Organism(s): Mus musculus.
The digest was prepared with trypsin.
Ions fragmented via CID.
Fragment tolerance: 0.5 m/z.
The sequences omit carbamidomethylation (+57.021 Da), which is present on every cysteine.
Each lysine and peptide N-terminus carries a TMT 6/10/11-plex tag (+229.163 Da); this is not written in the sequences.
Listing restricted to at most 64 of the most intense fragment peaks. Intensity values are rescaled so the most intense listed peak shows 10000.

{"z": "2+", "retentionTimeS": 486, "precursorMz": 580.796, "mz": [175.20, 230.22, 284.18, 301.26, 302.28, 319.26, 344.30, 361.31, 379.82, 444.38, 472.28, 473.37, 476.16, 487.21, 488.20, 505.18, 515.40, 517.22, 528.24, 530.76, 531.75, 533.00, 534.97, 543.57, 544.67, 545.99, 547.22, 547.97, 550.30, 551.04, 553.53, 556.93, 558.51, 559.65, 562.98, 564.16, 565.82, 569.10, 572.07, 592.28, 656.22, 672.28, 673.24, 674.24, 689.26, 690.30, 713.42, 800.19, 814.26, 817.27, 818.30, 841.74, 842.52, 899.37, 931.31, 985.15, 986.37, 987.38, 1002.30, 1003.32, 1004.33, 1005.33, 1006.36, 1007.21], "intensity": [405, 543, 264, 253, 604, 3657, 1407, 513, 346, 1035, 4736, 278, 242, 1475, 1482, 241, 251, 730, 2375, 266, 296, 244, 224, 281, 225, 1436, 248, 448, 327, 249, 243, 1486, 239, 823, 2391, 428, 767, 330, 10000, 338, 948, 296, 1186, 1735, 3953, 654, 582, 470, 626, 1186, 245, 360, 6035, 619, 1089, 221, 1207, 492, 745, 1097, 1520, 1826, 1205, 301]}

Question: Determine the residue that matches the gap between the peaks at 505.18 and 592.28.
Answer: The match is serine (S): gap 87.10, residue mass 87.03.

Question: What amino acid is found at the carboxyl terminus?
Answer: R = arginine.

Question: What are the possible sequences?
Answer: NQPSGEGSR
Assignment confidence: 0.99

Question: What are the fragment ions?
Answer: 572.07 [precursor-H2O++] | 842.52 [b6] | 472.28 [b2] | 689.26 [y7] | 319.26 [y3] | 488.20 [y5-NH3] | 487.21 [y5-H2O] | 344.30 [b1] | 986.37 [b8] | 817.27 [y8] | 444.38 [a2] | 656.22 [b4] | 690.30 [y7 isotope] | 899.37 [b7] | 713.42 [b5] | 987.38 [b8 isotope] | 175.20 [y1] | 592.28 [y6] | 672.28 [y7-NH3] | 473.37 [b2 isotope] | 818.30 [y8 isotope] | 505.18 [y5]

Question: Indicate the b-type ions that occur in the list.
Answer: b1, b2, b4, b5, b6, b7 and b8.